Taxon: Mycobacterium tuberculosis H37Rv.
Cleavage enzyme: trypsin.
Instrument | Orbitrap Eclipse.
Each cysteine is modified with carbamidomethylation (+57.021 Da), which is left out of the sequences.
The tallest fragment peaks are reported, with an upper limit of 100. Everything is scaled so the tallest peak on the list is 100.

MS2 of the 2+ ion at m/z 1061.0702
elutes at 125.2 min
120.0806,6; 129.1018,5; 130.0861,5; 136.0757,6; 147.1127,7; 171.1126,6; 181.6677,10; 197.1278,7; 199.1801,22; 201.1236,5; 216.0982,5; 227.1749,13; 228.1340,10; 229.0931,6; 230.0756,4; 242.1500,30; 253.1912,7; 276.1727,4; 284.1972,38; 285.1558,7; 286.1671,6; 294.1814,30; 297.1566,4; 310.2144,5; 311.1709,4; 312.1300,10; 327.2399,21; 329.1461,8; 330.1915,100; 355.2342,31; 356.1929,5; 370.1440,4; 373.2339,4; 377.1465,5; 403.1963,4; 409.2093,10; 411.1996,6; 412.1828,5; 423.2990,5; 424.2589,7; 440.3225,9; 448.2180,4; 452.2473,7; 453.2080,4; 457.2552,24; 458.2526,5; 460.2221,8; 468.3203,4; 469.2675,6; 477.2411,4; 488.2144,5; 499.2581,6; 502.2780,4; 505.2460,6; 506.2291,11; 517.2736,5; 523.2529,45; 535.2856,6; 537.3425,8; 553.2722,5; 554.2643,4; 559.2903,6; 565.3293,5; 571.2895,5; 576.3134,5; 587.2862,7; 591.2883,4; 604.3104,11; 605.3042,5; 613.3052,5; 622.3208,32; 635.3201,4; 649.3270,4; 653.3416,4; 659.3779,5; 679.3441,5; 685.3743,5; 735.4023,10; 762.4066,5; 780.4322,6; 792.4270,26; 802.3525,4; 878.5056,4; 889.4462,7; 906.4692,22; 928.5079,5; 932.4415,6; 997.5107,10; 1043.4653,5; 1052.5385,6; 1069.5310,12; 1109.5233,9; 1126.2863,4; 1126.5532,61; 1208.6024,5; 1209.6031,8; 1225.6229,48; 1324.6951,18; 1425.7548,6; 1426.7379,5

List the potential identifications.
LLGALNNTVVGYNGLVNDFK (confidence 99%)

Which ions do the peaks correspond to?
147.1127 = y1 +K | 294.1814 = y2 +F | 409.2093 = y3 +D | 523.2529 = y4 +N | 622.3208 = y5 +V | 735.4023 = y6 +L | 792.4270 = y7 +G | 906.4692 = y8 +N | 1069.5310 = y9 +Y | 1126.5532 = y10 +G | 1225.6229 = y11 +V | 1324.6951 = y12 +V | 227.1749 = b2 +LL | 284.1972 = b3 +G | 355.2342 = b4 +A | 468.3203 = b5 +L | 129.1018 = y1-H2O | 130.0861 = y1-NH3 | 276.1727 = y2-H2O | 505.2460 = y4-H2O | 506.2291 = y4-NH3 | 604.3104 = y5-H2O | 889.4462 = y8-NH3 | 1109.5233 = y10-NH3 | 1208.6024 = y11-NH3 | 565.3293 = b6-NH3 | 780.4322 = b8-NH3 | 878.5056 = b9-H2O | 199.1801 = a2 | 327.2399 = a4 | 440.3225 = a5 | 171.1126 = int LG | 201.1236 = int TV | 216.0982 = int NT | 228.1340 = int LN | 229.0931 = int NN | 230.0756 = int ND | 242.1500 = int LGA | 285.1558 = int NGL | 329.1461 = int VND | 356.1929 = int GALN | 377.1465 = int NDF | 448.2180 = int YNGL | 120.0806 = Imm-F | 136.0757 = Imm-Y